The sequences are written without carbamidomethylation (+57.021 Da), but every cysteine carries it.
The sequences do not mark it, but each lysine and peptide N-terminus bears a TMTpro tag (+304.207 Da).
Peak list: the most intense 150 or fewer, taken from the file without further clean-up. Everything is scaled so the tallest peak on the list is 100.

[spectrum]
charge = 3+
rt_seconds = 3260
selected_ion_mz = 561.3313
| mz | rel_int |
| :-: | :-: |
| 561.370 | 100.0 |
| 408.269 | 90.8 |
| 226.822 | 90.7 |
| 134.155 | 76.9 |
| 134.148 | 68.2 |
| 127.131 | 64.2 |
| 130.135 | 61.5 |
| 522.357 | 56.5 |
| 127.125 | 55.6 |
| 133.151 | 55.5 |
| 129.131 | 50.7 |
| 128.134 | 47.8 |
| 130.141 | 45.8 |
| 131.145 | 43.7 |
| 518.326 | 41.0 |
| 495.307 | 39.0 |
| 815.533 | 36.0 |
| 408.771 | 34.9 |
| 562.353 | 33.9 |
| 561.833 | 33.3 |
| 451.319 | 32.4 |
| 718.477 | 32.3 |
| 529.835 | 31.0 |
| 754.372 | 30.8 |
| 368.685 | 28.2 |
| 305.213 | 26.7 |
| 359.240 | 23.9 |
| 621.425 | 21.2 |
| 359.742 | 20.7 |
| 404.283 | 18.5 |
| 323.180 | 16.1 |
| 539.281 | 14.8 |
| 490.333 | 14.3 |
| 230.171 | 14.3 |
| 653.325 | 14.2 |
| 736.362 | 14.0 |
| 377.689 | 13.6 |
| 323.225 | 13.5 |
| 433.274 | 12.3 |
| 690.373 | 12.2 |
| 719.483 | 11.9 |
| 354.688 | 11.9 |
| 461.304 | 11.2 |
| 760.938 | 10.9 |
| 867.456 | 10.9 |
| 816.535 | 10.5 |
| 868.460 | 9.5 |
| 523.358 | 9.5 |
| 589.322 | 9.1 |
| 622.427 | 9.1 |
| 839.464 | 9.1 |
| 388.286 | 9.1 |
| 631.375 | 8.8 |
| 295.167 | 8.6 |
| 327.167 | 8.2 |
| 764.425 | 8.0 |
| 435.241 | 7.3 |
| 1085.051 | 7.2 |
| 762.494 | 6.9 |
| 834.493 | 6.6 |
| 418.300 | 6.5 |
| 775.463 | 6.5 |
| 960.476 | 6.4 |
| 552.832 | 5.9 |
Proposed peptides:
1. SM[Oxidation]NTLPPVAK [0.99]
PTMs: oxidation on M2
Calculated monoisotopic mass: 1680.9730 Da
Matched intensity: 61%
Cleavages seen: 8 of 9
Source protein: Uncharacterized protein (Bd1320, Q6MND8)
Residues: 2-11
Organism: Bdellovibrio bacteriovorus
Measured neutral mass: 1680.972 Da
Order not shown by the fragments: S1-M2
Peak labels: y1 at 451.32, y2 at 522.36, y3 at 621.43, y4 at 718.48, y5 at 815.53, y5++ at 408.27, b2 at 539.28, b3 at 653.33, b4 at 754.37, b5 at 867.46, b3-CH4SO at 589.32, b4-CH4SO at 690.37, b4-H2O at 736.36, a5 at 839.46, whole tag at 305.21, reporter at 127.13, reporter at 127.13, reporter at 128.13, reporter at 129.13, reporter at 130.14, reporter at 130.14, reporter at 131.15, reporter at 133.15, reporter at 134.15, reporter at 134.16, y5++ 13C at 408.77, y2 13C at 523.36, y3 13C at 622.43, y4 13C at 719.48, y5 13C at 816.54, b5 13C at 868.46

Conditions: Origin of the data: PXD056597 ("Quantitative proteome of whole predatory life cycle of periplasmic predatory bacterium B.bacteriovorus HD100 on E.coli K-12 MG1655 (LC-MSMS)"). In terms of species, the sample is from Bdellovibrio bacteriovorus HD100. Sample details: strain: HD100 and K-12 MG1655; material: cell pellet; genotype: wild type; medium: Ca/HEPES buffer. Digestion: trypsin. Instrument | Orbitrap Fusion Lumos.